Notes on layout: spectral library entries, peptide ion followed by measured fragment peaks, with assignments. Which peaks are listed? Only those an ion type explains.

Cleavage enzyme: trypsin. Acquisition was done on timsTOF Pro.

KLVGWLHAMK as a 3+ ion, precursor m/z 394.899
224.178/11 "b2-H2O+"
225.161/9 "b2-NH3+"
278.153/37 "y2+"
322.189/87 "internal LHA"
323.242/26 "b3-H2O+"
324.226/8 "b3-NH3+"
349.189/40 "y3+"
357.194/12 "internal GWL"
381.252/8 "b4-NH3+"
384.692/13 "y6-NH3++"
417.753/13 "b7++"
437.228/14 "internal WLH"
468.239/11 "y4-H2O+"
486.247/100 "y4+"
556.356/8 "a5+"
567.329/9 "b5-NH3+"
584.351/18 "b5+"
599.332/34 "y5+"
680.422/19 "b6-NH3+"
785.405/10 "y6+"
842.429/22 "y7+"
941.506/13 "y8+"
Match confidence: very strong

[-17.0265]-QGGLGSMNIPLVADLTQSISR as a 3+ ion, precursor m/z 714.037
262.156/31 "y2+"
311.172/30 "a4+"
339.168/19 "b4+"
368.194/20 "a5+"
378.180/26 "b5-H2O+"
396.190/45 "b5+"
458.226/13 "internal DLTQ"
462.266/12 "y4+"
465.207/45 "b6-H2O+"
483.221/23 "b6+"
590.323/100 "y5+"
650.373/41 "y12++"
691.380/46 "y6+"
710.291/14 "b8-H2O+"
728.294/15 "b8+"
804.470/28 "y7+"
820.450/23 "y15-H2O++"
841.388/95 "b9+"
919.479/64 "y8+"
990.519/73 "y9+"
1089.606/35 "y10+"
Match confidence: very strong

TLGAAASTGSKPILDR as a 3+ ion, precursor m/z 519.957
271.141/9 "internal GAAA"
301.149/9 "internal AAAS"
493.785/19 "y9++"
564.311/11 "y11-NH3++"
596.337/21 "y5-NH3+"
608.336/13 "y12++"
608.836/15 "y12++ isotope"
613.364/100 "y5+"
672.363/41 "y14++"
672.863/64 "y14++ isotope"
741.463/17 "y6+"
828.506/16 "y7+"
885.524/38 "y8+"
986.565/12 "y9+"
1073.598/33 "y10+"
Match confidence: very strong